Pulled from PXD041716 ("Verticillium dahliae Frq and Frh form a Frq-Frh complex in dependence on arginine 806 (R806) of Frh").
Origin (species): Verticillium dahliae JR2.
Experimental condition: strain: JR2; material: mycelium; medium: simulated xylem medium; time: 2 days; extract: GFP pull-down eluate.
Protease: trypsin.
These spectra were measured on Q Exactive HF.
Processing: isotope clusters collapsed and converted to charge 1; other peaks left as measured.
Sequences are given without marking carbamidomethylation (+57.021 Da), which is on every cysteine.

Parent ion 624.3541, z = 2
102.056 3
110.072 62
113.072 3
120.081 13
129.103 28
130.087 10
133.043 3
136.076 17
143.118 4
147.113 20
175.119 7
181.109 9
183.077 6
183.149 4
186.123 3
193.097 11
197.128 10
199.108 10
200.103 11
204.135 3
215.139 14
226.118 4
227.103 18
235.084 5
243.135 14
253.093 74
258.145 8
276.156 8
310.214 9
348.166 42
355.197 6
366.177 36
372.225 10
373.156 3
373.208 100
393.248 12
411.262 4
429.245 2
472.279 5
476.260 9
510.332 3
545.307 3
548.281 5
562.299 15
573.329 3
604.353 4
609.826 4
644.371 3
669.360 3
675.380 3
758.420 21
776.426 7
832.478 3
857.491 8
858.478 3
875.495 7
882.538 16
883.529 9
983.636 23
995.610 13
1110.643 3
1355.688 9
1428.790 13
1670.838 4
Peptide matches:
- HDLPVITVPEK (confident, 99%)
Modified residues: none | Elemental formula: C57H94N14O17 | Calculated mass: 1246.6921 Da | Matched intensity: 73% | Cleavages seen: 10 of 10 | Precursor neutral mass: 1246.694 Da
Peak assignments: y1 +K at 147.113; y2 +E at 276.156; y3 +P at 373.208; y4 +V at 472.279; y5 +T at 573.329; y7++ +VI at 393.248; y8 +P at 882.538; y9 +L at 995.610; y10 +D at 1110.643; b2 +HD at 253.093; b3 +L at 366.177; b5 +PV at 562.299; b6 +I at 675.380; b7 +T at 776.426; b8 +V at 875.495; y1-H2O at 129.103; y1-NH3 at 130.087; y2-H2O at 258.145; y3-H2O at 355.197; b2-H2O at 235.084; b3-H2O at 348.166; b7-H2O at 758.420; b8-H2O at 857.491; b8-H2O++ at 429.245; internal PV at 197.128; internal PE-CO at 199.108; internal IT at 215.139; internal PE at 227.103; internal LPV at 310.214; internal PVIT at 411.262; internal PVITV at 510.332; immonium E at 102.056; immonium H at 110.072